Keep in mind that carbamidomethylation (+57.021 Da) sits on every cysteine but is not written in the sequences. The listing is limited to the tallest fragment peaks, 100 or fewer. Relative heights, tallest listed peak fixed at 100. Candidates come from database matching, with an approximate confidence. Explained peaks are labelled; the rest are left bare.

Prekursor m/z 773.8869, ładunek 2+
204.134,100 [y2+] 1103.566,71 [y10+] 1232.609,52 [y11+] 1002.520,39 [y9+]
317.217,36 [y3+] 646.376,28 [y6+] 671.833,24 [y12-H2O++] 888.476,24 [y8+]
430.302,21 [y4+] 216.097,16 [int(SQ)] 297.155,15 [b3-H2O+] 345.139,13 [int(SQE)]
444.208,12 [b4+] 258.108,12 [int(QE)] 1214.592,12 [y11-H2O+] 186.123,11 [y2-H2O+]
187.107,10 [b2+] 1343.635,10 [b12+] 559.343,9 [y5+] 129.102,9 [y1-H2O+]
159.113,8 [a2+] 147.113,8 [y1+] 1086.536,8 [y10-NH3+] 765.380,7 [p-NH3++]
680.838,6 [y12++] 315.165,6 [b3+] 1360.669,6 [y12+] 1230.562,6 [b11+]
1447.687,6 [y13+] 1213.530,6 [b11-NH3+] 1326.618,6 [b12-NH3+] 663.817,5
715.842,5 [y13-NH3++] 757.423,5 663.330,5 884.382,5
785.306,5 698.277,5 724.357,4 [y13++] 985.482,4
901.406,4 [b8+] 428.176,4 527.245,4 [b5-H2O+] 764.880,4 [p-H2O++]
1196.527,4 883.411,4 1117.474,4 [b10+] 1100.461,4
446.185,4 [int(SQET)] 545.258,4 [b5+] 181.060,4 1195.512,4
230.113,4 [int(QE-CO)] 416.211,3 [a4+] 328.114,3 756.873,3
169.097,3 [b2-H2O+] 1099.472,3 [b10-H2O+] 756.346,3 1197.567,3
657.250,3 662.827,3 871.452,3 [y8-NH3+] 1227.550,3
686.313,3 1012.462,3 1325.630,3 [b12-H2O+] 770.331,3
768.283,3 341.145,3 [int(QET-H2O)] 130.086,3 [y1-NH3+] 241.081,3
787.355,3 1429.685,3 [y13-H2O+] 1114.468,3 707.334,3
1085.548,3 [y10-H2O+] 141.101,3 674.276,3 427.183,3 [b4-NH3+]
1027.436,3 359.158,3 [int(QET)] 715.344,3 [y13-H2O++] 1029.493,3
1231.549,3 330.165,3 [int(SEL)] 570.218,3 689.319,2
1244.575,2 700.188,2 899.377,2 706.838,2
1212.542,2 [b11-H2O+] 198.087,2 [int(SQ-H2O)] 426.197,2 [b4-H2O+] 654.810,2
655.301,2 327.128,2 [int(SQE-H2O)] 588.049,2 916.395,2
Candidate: VSQETNNQSELIGK, very high, 99%
Mods: none | Chemical formula: C63H107N19O26 | Monoisotopic mass: 1545.7635 Da | Matched intensity: 83% | Backbone bonds with an ion: 12 of 13 | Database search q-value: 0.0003 | Measured neutral mass: 1545.759 Da | Residues whose order the peaks leave open: N7-Q8

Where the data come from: Enzyme: trypsin. The peptide ions were fragmented by HCD; the mass spectrometer was LTQ Orbitrap Elite.